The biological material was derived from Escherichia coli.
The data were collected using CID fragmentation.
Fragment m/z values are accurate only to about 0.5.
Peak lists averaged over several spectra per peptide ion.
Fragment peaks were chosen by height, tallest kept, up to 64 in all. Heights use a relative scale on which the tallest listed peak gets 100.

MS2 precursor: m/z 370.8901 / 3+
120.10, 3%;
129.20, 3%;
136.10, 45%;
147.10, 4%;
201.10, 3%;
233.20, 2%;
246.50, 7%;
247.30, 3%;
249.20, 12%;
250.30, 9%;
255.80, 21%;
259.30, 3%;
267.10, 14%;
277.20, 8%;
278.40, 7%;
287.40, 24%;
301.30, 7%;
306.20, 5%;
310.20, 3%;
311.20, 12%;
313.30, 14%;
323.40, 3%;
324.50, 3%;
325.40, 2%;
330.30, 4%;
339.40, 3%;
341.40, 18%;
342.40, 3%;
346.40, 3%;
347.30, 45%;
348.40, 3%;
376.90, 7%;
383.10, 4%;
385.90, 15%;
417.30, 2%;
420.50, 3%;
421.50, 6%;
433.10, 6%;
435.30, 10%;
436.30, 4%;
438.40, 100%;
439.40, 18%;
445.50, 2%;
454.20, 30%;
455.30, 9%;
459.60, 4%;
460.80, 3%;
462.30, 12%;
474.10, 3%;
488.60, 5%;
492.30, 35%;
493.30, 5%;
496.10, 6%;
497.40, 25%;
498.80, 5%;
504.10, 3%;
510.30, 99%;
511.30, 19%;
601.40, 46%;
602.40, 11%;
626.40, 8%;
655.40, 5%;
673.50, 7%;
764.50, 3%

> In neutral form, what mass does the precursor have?
1109.648 Da [(m/z − 1.00728) × 3].

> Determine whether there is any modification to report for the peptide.
None to report.

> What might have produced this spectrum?
* KLVPYYTVK (99%)

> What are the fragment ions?
129.20: y(1)-18, 136.10: immonium Y, 147.10: y(1), 255.80: y(4)(2+), 301.30: b(5)(2+), 313.30: a(3), 330.30: y(3)-17, 341.40: b(3), 347.30: y(3), 385.90: y(6)(2+), 435.30: y(7)(2+), 438.40: b(4), 439.40: b(4) isotope, 510.30: y(4), 511.30: y(4) isotope, 601.40: b(5), 602.40: b(5) isotope, 673.50: y(5), 764.50: b(6)

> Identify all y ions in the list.
y1, y3, y4, y5, y6 and y7.

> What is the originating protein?
6-phosphogluconate dehydrogenase, decarboxylating (gnd, P00350), residues 50 to 58.

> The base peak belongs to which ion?
The identity of the m/z 438.40 peak is b(4): the first 4 residues (KLVP), charge 1+.